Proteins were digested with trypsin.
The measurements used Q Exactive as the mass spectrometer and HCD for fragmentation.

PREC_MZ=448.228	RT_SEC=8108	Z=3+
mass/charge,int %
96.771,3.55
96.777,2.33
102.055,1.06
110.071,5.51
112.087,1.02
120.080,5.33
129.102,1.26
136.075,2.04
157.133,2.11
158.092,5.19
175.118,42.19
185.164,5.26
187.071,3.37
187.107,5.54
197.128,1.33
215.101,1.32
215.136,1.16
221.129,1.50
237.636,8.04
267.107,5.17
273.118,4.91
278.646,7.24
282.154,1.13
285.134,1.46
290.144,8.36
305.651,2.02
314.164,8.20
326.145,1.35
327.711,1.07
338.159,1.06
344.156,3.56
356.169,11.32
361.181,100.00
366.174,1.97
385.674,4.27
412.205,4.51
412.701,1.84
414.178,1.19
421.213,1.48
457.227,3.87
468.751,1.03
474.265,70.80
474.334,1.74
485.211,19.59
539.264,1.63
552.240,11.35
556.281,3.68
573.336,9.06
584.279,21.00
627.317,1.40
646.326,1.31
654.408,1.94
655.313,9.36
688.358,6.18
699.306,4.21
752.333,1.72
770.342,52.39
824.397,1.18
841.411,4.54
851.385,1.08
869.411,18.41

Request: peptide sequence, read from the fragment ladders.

The precursor appears at m/z 448.228 with charge 3+; its neutral mass is 1341.662 Da.

Reading from the C-terminal end, the y series starts at water plus a proton (19.018):
y1 175.118: +156.100 = R
y2 290.144: +115.026 = D
y3 361.181: +71.037 = A
y4 474.265: +113.084 = L/I
y5 573.336: +99.071 = V
y6 688.358: +115.022 = D
Whole peptide (MH+) minus the last y ion: 654.31 = an unread stretch

b fragments, read from the N-terminus, starting with one proton (1.007):
b(n) 356.169: +355.162 = an unread stretch
b(n) 485.211: +129.042 = E
b(n) 584.279: +99.068 = V
b(n) 655.313: +71.034 = A
b(n) 770.342: +115.029 = D
b(n) 869.411: +99.069 = V

What the steps support is [355.162 Da]EVADVLADR; they leave the rest open. I and L are not distinguished.

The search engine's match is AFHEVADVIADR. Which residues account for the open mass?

Gap 355.162 -> AFH (355.164)
Calculated mass 1341.668 Da; observed 1341.662 Da.

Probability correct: 99%
Ions assigned: 102.055 [imm. E]; 110.071 [imm. H]; 112.087 [imm. R-17]; 120.080 [imm. F]; 158.092 [y1-17]; 175.118 [y1]; 187.071 [int(AD)]; 187.107 [int(DV-28)]; 215.101 [int(DV)]; 237.636 [y4(2+)]; 267.107 [int(HE)]; 273.118 [y2-17]; 285.134 [int(FH)]; 290.144 [y2]; 338.159 [b3-18]; 344.156 [y3-17]; 356.169 [b3]; 361.181 [y3]; 366.174 [int(HEV)]; 385.674 [b7(2+)]; 474.265 [y4]; 485.211 [b4]; 556.281 [a5]; 573.336 [y5]; 584.279 [b5]; 627.317 [y11-18(2+)]; 655.313 [b6]; 688.358 [y6]; 752.333 [b7-18]; 770.342 [b7]; 841.411 [a8]; 869.411 [b8]